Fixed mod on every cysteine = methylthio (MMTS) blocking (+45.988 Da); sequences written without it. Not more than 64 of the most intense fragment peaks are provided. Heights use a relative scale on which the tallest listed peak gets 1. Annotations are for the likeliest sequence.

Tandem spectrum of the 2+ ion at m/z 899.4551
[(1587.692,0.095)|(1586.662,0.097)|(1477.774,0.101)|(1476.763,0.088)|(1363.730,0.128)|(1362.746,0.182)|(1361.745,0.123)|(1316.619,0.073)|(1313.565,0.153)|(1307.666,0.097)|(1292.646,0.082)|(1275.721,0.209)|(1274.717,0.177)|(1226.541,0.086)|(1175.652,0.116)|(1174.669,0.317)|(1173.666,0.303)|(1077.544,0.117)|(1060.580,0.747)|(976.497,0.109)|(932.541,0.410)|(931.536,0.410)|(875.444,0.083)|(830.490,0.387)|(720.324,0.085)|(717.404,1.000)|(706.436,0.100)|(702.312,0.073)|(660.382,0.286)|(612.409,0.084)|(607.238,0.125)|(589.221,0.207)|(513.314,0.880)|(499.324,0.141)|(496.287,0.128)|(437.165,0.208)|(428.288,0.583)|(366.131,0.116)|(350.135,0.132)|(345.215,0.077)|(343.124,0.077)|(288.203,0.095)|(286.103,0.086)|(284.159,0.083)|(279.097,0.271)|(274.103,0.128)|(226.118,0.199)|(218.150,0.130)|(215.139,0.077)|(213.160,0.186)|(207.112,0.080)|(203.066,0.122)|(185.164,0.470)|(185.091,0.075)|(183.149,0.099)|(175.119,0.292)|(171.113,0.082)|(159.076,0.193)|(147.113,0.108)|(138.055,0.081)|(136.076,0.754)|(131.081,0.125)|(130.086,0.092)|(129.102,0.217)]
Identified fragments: y6 at 717.404; y4 at 513.314; Imm-Y at 136.076; y9 at 1060.580; y8 at 931.536; y8 isotope at 932.541; y7 at 830.490; y10 isotope at 1174.669; y10 at 1173.666; y1 at 175.119; y5 at 660.382; internal-YD at 279.097; y11 isotope at 1275.721; b4 at 437.165; internal-PQ at 226.118; b2 at 159.076; y12 isotope at 1362.746; y11 at 1274.717; internal-AYD at 350.135; y4-17 at 496.287; b6-18 at 607.238; a2 at 131.081; y12 at 1361.745; internal-DS at 203.066; internal-YDS at 366.131; y13 isotope at 1477.774; y2 at 288.203; y13 at 1476.763; b7-18 at 720.324; internal-LG at 171.113; internal-TI at 215.139
Assignment: SAYDSTIETLGFPQIR
ID confidence: 99%
Monoisotopic mass: 1796.8945 Da | Error: +0.6 ppm | Explained intensity: 66% | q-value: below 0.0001 | Protein: ATP citrate synthase (LOC103505301, A0A3Q0IJT0) | Protein positions: 470-485 | Species: Diaphorina citri | Neutral mass: 1796.896 Da

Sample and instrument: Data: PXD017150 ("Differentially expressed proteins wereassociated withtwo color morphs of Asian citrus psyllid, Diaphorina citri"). Organism of origin: Diaphorina citri. enzyme=trypsin. The mass spectrometer used for acquisition was Q Exactive.